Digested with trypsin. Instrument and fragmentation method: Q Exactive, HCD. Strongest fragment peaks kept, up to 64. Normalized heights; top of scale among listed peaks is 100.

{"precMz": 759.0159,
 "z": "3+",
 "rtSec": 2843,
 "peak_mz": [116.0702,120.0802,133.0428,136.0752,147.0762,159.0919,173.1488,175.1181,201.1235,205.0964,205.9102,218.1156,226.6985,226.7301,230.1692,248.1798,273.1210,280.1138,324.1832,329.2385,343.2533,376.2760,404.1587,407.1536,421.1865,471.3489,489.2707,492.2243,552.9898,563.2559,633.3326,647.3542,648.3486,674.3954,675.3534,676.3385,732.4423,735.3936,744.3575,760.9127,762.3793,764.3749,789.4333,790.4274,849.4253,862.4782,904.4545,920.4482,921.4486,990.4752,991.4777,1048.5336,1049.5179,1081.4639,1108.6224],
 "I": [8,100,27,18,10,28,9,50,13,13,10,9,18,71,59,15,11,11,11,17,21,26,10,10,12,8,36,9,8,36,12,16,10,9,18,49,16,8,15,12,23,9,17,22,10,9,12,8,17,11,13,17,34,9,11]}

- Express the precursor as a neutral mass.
  Applying (m/z − 1.00728) × 3 yields 2274.026 Da.

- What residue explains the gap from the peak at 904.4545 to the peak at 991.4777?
  Gap: 87.0232 | Match: serine (S) | Residue mass: 87.0320

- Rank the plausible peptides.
  (+229.16)-VC(+57.02)WSTGC(+57.02)FGSDILAAMDR (prob. 99%)

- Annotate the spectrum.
  imm F 120.0802, imm C(cam) 133.0428, imm W 159.0919, y1 175.1181, internal-FG 205.0964, cleaved tag 230.1692, y2-NH3 273.1210, b1 329.2385, y3-NH3 404.1587, internal-FGSD 407.1536, y3 421.1865, b2 489.2707, y4 492.2243, y5 563.2559, a3 647.3542, a3 isotope 648.3486, b3 675.3534, y6 676.3385, b4-H2O 744.3575, b4 762.3793, y7 789.4333, y8 904.4545, b6 920.4482, y9 991.4777, y10 1048.5336

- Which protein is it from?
  Subtilisin-like protease SBT1.8 (SBT1.8, Q9ZUF6), residues 248 to 265 (shared; other genes: 2).

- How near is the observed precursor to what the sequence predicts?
  Error in ppm: -7.7 (calculated m/z 759.0218).

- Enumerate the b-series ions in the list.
  b1, b2, b3, b4 and b6.

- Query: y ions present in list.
  y1, y3, y4, y5, y6, y7, y8, y9 and y10.